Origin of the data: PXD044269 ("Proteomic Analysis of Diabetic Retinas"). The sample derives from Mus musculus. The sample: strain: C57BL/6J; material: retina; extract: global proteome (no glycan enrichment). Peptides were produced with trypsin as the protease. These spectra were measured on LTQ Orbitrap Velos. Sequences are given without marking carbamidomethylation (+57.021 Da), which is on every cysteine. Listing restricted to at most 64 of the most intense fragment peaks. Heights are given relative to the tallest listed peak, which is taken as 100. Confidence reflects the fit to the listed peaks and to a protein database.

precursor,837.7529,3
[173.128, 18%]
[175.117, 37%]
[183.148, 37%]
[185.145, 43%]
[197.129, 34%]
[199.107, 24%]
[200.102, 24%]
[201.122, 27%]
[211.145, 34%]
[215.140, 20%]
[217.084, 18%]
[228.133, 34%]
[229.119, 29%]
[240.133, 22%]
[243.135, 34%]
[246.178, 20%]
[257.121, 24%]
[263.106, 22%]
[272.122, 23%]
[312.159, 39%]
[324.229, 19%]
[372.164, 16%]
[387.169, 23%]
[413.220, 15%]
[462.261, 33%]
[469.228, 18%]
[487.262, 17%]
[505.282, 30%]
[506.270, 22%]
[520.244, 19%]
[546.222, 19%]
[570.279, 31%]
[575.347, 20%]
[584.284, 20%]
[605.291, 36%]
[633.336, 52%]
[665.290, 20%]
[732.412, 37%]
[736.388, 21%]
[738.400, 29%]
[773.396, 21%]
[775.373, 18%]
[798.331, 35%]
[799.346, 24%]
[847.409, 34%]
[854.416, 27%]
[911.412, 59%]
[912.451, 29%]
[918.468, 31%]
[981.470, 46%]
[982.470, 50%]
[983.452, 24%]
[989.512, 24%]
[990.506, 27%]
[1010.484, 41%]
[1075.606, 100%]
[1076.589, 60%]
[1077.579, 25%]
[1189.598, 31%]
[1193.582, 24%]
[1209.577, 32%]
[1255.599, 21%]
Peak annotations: {"246.178": "y2", "505.282": "y4", "633.336": "y6", "732.412": "y7", "918.468": "y9", "989.512": "y10", "1189.598": "y12", "272.122": "b3", "798.331": "b8", "911.412": "b9", "1010.484": "b10", "1209.577": "b12", "605.291": "b12++", "228.133": "internal VGA", "257.121": "internal GAQ", "990.506": "y10 iso1"}
What it could be:
* GVDSSSHQLVQALAEAADVGAQMVK: near certain
Modified residues: none; Formula: C105H175N31O38S; Monoisotopic mass: 2510.2435 Da; Error: -2.6 ppm; Backbone bonds with an ion: 12 of 24; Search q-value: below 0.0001; Protein match: Speckle targeted PIP5K1A-regulated poly(A) polymerase (Tut1, Q8R3F9); Protein's organism: Mus musculus; Observed mass: 2510.237 Da; Residues whose order the peaks leave open: G1-D3, S4-Q8, Q11-A12, A14-E15, A17-D18, G20-A21, Q22-M23, V24-K25